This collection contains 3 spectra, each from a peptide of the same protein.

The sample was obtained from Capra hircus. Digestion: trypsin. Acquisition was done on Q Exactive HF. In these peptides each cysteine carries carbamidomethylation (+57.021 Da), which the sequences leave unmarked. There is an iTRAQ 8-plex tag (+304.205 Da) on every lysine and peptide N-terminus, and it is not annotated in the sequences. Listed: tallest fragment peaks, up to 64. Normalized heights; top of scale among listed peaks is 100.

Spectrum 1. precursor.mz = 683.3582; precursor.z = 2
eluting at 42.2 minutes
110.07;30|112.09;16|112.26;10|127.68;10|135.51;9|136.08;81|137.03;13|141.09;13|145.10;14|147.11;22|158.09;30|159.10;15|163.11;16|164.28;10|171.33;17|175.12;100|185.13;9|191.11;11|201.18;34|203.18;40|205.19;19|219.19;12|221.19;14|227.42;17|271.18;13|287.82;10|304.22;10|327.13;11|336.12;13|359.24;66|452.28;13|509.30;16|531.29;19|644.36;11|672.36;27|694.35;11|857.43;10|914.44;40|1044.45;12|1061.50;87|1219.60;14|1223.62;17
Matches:
#1 FGYYGDALR, very high, 99%
Assignments:
112.09: imm(R-NH3)
136.08: imm(Y)
158.09: y1-NH3
175.12: y1
185.13: internal-AL
271.18: y2-NH3
327.13: internal-YY
336.12: internal-YGD
359.24: y3
452.28: b1
509.30: b2
531.29: y5
672.36: b3
694.35: y6
857.43: y7
914.44: y8

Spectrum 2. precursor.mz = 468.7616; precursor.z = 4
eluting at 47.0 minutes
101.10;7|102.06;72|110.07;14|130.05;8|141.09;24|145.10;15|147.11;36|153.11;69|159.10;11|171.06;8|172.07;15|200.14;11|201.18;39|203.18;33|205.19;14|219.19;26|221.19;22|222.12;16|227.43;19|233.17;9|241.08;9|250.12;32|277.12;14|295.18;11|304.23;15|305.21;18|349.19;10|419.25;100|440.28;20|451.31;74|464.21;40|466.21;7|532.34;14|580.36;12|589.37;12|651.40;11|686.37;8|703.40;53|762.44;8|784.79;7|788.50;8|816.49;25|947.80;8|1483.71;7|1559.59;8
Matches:
#1 NIGNLFEEAEK, very high, 99%
Assignments:
102.06: imm(E)
419.25: b1
451.31: y1
532.34: b2
580.36: y2
589.37: b3
651.40: y3
686.37: b4-NH3
703.40: b4
762.44: y4-H2O
816.49: b5

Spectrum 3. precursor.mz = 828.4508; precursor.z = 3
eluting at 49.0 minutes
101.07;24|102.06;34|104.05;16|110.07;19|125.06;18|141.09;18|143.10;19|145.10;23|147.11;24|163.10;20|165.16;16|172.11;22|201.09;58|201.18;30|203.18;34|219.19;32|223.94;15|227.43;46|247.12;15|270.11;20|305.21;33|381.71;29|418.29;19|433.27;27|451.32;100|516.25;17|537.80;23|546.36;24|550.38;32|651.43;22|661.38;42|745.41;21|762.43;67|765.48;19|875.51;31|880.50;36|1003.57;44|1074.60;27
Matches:
#1 QLDTLQAEAESLDNTVK, very high, 99%
Assignments:
101.07: imm(Q)
102.06: imm(E)
201.09: internal-AE
305.21: cleaved tag
433.27: b1
451.32: y1
550.38: y2
651.43: y3
661.38: b3
745.41: b4-NH3
762.43: b4
765.48: y4
875.51: b5
880.50: y5
1003.57: b6
1074.60: b7

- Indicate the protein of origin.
  Laminin subunit beta-1 (LAMB1, A0A452G4X2).